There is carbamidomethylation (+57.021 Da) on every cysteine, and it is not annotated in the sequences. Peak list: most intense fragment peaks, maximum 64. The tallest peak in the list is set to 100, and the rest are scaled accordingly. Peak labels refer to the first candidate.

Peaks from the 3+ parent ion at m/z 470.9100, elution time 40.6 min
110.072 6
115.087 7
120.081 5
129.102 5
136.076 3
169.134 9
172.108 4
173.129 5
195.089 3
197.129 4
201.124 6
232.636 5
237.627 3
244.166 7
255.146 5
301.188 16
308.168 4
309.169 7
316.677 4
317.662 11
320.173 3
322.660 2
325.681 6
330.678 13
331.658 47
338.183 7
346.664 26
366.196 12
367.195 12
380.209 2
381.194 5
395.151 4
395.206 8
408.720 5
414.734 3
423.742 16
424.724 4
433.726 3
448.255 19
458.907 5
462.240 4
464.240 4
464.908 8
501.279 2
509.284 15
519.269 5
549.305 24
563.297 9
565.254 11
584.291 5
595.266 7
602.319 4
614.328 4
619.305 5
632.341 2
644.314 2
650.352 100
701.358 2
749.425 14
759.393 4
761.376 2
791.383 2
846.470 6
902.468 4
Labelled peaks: 244.166 y2, 301.188 y3, 448.255 y4, 549.305 y5, 650.352 y6, 325.681 y6++, 749.425 y7, 846.470 y8, 423.742 y8++, 308.168 b3, 565.254 b5, 331.658 b6++, 761.376 b7, 381.194 b7++, 584.291 b11++, 129.102 y1-H2O, 632.341 y6-H2O, 316.677 y6-H2O++, 414.734 y8-H2O++, 464.908 parent-H2O+++, 169.134 internal PV-CO, 173.129 internal VT-CO, 195.089 internal HG, 197.129 internal PV, 201.124 internal VT, 110.072 immonium H, 120.081 immonium F
Proposed peptide: LHGPCPVTTFGPK
Chance of being right: 99%
Mods: only the fixed ones
Error: -3.1 ppm
Matched intensity: 60%
Bonds covered: 8 of 12
Source protein: NAD kinase (NADK, O95544)
Location: 65-77
Organism: Homo sapiens
Residues whose order the peaks leave open: L1-G3, P4-C5, P12-K13

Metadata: Origin (species): Homo sapiens. Dissociation method: HCD.